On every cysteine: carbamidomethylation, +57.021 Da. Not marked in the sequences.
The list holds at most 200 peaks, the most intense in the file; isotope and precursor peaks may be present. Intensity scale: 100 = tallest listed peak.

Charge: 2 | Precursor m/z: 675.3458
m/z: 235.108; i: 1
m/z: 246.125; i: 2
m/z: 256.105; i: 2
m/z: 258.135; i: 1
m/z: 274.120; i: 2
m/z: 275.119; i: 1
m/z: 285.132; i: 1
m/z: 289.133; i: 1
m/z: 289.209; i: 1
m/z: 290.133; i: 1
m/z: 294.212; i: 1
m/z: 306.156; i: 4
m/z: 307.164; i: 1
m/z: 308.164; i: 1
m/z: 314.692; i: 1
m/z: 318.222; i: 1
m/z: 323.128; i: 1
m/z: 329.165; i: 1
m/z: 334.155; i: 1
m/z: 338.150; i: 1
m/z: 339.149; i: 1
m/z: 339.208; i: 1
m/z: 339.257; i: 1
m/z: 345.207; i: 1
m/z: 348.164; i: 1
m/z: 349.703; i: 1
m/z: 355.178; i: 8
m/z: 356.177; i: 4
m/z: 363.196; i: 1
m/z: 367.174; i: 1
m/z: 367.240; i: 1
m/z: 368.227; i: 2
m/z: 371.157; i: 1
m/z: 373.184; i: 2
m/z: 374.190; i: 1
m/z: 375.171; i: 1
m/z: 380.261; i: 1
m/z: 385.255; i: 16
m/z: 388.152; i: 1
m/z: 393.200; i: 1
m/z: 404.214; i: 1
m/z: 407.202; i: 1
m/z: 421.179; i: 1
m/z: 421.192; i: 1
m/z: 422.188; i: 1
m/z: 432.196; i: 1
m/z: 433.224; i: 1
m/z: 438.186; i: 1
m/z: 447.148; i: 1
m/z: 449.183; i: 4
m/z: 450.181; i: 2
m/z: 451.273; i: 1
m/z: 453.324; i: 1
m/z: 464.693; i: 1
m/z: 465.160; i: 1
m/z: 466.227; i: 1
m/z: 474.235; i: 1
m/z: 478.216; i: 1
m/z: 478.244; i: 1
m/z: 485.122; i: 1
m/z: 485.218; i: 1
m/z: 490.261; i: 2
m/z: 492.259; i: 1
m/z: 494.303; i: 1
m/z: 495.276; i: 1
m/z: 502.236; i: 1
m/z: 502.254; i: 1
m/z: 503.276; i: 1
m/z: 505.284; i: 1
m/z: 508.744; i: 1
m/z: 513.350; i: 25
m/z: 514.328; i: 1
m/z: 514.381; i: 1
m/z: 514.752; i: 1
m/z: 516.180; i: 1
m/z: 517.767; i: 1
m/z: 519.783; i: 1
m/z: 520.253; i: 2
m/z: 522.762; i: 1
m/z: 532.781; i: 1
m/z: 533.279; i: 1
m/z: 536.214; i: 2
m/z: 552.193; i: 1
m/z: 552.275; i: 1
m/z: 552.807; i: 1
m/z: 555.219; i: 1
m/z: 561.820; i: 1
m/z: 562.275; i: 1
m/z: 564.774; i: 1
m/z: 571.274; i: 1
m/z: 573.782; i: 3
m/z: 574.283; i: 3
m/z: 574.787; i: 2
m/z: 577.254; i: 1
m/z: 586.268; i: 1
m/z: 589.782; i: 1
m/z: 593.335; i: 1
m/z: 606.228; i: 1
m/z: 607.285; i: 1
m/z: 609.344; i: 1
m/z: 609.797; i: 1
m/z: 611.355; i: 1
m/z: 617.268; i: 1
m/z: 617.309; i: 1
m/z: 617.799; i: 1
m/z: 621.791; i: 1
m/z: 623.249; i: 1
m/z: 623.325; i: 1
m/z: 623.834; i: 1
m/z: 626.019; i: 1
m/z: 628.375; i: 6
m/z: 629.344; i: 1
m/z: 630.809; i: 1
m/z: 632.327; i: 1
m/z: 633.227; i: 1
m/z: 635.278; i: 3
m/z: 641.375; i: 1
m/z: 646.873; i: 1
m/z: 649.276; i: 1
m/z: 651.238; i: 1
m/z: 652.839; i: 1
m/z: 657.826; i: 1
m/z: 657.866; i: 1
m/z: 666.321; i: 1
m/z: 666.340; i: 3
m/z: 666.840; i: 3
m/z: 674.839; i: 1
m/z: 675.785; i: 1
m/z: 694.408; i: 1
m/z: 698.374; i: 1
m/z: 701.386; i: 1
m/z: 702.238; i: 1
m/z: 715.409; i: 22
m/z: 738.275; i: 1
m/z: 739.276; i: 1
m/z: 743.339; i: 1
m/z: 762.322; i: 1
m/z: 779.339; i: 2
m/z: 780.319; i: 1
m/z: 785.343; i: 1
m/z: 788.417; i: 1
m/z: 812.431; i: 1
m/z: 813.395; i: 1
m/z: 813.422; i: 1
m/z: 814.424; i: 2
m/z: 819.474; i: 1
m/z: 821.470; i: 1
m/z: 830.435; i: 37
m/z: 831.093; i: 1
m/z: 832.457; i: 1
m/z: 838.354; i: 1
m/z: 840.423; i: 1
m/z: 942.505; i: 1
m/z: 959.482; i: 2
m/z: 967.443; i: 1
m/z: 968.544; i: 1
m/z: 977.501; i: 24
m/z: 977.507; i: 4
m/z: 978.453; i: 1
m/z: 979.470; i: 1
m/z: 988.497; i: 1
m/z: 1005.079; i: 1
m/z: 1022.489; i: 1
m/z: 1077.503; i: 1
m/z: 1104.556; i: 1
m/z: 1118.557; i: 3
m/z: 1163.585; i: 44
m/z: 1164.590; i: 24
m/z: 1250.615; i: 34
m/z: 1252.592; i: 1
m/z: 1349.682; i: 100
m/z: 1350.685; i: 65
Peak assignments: internal-SW-CO 246.13, internal-SW-H2O 256.11, internal-SW 274.12, y5++ 314.69, internal-WF 334.16, b3-H2O+ 355.18, y3-NH3+ 368.23, b3+ 373.18, y3+ 385.26, y7-NH3++ 407.20, internal-WFD 449.18, internal-FDSD 465.16, a4+ 492.26, y4+ 513.35, b4+ 520.25, internal-SWFD 536.21, y9-NH3++ 573.78, y9-NH3++ 13C 574.28, y9-NH3++ 13C2 574.79, a5+ 607.29, y5-NH3+ 611.36, b5-H2O+ 617.27, y5+ 628.38, b5+ 635.28, precursor-H2O++ 666.34, precursor-H2O++ 13C 666.84, y6-NH3+ 698.37, y6+ 715.41, y7-H2O+ 812.43, y7+ 830.44, y8-H2O+ 959.48, y8+ 977.51, y9+ 1163.59, y9+ 13C 1164.59, y10+ 1250.62, precursor+ 1349.68, precursor+ 13C 1350.69
Top hit: VSWFDSDKPLR
Conf.: 0.99
Other candidates: none found
Formula: C62H92N16O18
Calculated mass: 1348.6776 Da
Backbone bonds with an ion: 8 of 10
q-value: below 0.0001

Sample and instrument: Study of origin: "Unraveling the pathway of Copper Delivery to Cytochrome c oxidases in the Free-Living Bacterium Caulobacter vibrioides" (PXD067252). organism=Caulobacter vibrioides NA1000. Sample details: strain: NA1000; material: whole cells. Protease used: trypsin. These spectra were measured on timsTOF Pro.